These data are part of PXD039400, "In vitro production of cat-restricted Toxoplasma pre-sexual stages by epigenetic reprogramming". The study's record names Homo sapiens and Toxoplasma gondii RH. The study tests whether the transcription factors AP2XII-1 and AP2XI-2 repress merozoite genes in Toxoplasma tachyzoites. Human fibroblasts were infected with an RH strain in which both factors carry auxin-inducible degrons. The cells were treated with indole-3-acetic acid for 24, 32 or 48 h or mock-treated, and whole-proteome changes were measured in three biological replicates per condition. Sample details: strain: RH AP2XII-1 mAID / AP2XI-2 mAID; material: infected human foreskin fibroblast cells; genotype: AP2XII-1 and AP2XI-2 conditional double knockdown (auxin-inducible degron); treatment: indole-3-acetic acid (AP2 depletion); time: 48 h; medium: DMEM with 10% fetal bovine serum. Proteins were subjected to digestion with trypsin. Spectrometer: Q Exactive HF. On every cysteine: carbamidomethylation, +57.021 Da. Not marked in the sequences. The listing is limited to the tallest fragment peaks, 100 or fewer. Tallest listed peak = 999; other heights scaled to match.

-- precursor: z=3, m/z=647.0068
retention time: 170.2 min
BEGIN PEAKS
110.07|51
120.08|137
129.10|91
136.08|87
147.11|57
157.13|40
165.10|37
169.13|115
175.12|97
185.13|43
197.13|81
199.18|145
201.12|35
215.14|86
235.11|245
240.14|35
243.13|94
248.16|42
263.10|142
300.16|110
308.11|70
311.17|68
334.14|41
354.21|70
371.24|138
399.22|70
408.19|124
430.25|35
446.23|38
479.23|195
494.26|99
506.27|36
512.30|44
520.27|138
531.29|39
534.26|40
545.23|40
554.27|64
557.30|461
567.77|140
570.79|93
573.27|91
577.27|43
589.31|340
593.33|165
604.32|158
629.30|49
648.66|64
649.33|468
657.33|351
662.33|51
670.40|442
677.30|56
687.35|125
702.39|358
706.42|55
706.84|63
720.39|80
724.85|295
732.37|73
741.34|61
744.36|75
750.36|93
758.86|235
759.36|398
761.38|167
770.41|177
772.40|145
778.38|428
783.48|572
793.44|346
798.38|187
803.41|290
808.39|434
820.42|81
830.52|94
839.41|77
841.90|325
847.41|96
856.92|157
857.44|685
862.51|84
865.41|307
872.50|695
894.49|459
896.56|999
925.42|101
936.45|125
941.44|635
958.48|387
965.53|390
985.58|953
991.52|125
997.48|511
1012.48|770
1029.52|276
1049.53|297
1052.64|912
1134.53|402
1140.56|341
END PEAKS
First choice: LLPVNFDKAYEGLACTK
How sure: firm, 99%
Calculated monoisotopic mass: 1937.9921 Da
Error: +3.3 ppm
Explained intensity: 25%
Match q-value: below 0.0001
Precursor neutral mass: 1937.999 Da
Residues whose order the peaks leave open: N5-D7, G12-L13
Identified fragments: imm(F) 120.08, y(1)-H2O 129.10, imm(Y) 136.08, y(1) 147.11, a(2) 199.18, y(2) 248.16, internal-EGL 300.16, internal-PVN 311.17, y(3) 408.19, y(4) 479.23, y(10)^2 570.79, internal-PVNFD 573.27, y(6) 649.33, y(13)-NH3^2 750.36, y(13)^2 758.86, y(13)^2+i 759.36, y(7) 778.38, y(14)^2 808.39, y(15)^2 856.92, y(8) 941.44, y(9) 1012.48, y(10) 1140.56
Probable second peptide in the scan: FCLGLLSNVNR, 2+, precursor 646.84. Ions: y(1) 175.12, b(2) 308.11, y(5) 589.31, y(6) 702.39, y(8) 872.50, y(9) 985.58